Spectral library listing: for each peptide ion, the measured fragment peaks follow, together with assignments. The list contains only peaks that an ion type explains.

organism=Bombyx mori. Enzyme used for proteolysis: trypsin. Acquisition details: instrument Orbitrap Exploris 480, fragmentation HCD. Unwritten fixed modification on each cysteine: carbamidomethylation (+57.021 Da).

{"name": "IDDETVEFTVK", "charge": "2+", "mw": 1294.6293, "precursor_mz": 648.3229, "m_z": [147.113,201.124,229.119,344.146,347.230,494.300,623.342,722.411,823.461,952.504,1067.529,1182.555], "relInt": [85,97,77,38,38,49,46,37,63,30,62,100], "ann": ["y1","a2","b2","b3","y3","y4","y5","y6","y7","y8","y9","y10"]}
Confidence in the match: 99%